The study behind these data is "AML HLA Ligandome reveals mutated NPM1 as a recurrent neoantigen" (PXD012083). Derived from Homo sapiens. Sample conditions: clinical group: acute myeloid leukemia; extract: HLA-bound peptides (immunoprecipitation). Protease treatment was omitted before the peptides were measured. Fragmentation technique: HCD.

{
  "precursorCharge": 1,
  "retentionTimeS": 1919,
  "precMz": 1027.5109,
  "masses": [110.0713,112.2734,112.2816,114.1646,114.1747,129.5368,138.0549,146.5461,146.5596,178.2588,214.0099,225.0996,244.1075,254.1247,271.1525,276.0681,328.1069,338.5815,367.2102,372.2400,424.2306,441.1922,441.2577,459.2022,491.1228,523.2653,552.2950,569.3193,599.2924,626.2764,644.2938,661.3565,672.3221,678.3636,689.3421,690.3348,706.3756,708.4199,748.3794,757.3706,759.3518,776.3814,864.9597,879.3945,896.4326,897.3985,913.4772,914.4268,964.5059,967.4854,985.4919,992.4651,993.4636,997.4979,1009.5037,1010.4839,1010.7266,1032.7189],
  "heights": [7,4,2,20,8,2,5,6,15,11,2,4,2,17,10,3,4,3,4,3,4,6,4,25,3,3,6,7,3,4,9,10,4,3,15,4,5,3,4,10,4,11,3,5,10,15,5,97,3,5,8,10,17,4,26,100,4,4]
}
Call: NRLGQHSCL
Estimated confidence: high, 99%
PTMs: none | Theoretical neutral mass: 1026.5029 Da | Mass error: +0.7 ppm | Bond coverage: 7 of 8 | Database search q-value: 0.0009 | From protein: Zinc finger protein 330 (ZNF330, Q9Y3S2) | Position in protein: 179-187 | Taxon: Homo sapiens | Precursor neutral mass: 1026.504 Da | Order not shown by the fragments: S7-C8
Peak labels: imm H 110.07 | HS internal 225.10 | b2 271.15 | HSC internal 328.11 | b4-NH3 424.23 | y4-H2O 441.19 | b4 441.26 | y4 459.20 | b5-NH3 552.30 | b5 569.32 | y6-H2O 626.28 | y6 644.29 | b6-NH3 689.34 | b6 706.38 | y7 757.37 | b7-NH3 776.38 | b8-NH3 879.39 | b8 896.43 | y8 913.48 | parent-H2O 1009.50 | parent-NH3 1010.48